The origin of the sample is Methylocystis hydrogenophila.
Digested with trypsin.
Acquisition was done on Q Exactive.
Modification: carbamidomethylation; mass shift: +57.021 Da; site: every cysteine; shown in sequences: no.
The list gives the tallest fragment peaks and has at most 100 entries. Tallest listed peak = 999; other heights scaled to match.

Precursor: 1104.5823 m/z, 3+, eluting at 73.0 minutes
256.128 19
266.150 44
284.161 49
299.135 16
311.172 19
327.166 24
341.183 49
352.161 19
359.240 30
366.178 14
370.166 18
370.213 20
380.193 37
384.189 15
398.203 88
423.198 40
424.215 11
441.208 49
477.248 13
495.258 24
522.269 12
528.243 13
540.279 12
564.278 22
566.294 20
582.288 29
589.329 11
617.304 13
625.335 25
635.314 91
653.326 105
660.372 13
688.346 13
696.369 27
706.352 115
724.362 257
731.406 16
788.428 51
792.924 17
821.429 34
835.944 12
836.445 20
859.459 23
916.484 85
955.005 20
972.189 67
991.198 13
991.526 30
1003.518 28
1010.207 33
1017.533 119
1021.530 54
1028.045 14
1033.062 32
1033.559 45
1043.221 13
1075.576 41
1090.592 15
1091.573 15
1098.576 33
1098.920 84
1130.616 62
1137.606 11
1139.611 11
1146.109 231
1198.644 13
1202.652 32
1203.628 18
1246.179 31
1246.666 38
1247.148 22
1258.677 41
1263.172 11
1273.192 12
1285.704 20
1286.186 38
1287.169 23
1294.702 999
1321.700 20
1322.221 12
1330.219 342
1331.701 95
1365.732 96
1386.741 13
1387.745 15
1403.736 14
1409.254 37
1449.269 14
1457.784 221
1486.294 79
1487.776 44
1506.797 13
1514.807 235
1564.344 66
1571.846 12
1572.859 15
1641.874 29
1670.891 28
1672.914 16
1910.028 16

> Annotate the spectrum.
y3 +LAR (359.240), y5 +TE (589.329), y6 +A (660.372), y7 +A (731.406), y8 +G (788.428), y9 +A (859.459), y10 +G (916.484), y11 +T (1017.533), y12 +L (1130.616), y13 +Q (1258.677), y14 +Q (1386.741), y15 +T (1487.776), y16 2+ +P (792.924), y17 +G (1641.874), y20 2+ +PAV (955.005), y21 2+ +R (1033.062), y23 2+ +PE (1146.109), y24 2+ +L (1202.652), y25 2+ +S (1246.179), y26 2+ +P (1294.702), y27 2+ +A (1330.219), y28 2+ +A (1365.732), y29 2+ +S (1409.254), y30 2+ +P (1457.784), y31 2+ +G (1486.294), y32 2+ +G (1514.807), y32 3+ (1010.207), y33 2+ +V (1564.344), y33 3+ (1043.221), y34 3+ +P (1075.576), b3 +SPV (284.161), b4 +G (341.183), b5 +G (398.203), b6 +P (495.258), b7 +S (582.288), b8 +A (653.326), b9 +A (724.362), b10 +P (821.429), b12 +SL (1021.530), b15 +PER (1403.736), b17 +PA (1571.846), b18 +V (1670.891), b18 2+ (835.944), b23 2+ (1091.573), b25 2+ +LT (1198.644), y23-NH3 2+ (1137.606), y26-H2O 2+ (1285.704), y26-NH3 2+ (1286.186), y27-NH3 2+ (1321.700), y30-NH3 2+ (1449.269), b3-H2O (266.150), b5-H2O (380.193), b6-H2O (477.248), b7-H2O (564.278), b8-H2O (635.314), b9-H2O (706.352), b12-H2O (1003.518), b24-NH3 2+ (1139.611), a8 (625.335), a9 (696.369), p-H2O 3+ (1098.576), p-NH3 3+ (1098.920), int. PSA (256.128), int. GGPS (299.135), int. PVGG (311.172), int. PTQ (327.166), int. GPTQ (384.189), b18 2+ 13C (836.445), y21 2+ 13C (1033.559), y14 13C (1387.745), b17 13C (1572.859)

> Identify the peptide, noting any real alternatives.
SPVGGPSAAPSLPERPAVGPTQQLTGAGAATELAR 0.99